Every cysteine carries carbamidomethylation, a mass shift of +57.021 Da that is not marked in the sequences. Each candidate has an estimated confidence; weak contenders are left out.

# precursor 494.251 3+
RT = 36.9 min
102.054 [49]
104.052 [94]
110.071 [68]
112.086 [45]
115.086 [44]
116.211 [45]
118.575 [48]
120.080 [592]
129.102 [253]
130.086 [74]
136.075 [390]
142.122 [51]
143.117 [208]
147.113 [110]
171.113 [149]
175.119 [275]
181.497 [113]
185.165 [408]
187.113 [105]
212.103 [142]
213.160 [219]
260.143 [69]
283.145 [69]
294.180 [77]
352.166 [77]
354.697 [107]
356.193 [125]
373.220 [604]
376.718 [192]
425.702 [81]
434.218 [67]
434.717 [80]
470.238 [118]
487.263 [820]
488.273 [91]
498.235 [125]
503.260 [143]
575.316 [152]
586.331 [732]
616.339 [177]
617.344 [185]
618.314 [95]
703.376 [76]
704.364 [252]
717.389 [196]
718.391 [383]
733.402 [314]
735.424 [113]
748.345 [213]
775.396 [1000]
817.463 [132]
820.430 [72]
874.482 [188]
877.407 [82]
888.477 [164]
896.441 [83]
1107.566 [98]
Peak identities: y1 = 175.119, y3 = 373.220, y3++ = 187.113, y4 = 487.263, y5 = 586.331, y6 = 733.402, y9 = 1107.566, b2 = 260.143, b6 = 748.345, y3-NH3 = 356.193, y4-NH3 = 470.238, b7-H2O = 877.407, int NP = 212.103, imm. M = 104.052, imm. R-NH3 = 112.086, imm. F = 120.080, imm. Y = 136.075
Peptide: MKNPNYFVNPTR, 0.99
Mods: none | Elemental formula: C66H101N19O18S | Calculated monoisotopic mass: 1479.7293 Da | Share of listed intensity explained: 44% | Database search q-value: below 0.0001 | From protein: RNA recognition motif-containing protein (TGME49_218600, S8G8S2) | Protein's organism: Toxoplasma gondii

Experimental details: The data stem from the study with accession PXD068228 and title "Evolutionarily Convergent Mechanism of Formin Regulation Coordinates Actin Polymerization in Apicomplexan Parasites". The sample analysed here came from Toxoplasma gondii ME49. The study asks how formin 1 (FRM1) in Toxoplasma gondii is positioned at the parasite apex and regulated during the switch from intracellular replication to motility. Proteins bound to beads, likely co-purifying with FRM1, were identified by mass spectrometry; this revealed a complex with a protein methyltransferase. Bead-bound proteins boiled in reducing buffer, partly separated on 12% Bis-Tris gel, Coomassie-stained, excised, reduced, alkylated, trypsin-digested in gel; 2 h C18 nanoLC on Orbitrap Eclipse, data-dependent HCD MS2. Experimental condition: strain: ME49; extract: in-gel tryptic digest. Digestion of the proteins employed trypsin. The data come from Orbitrap Eclipse.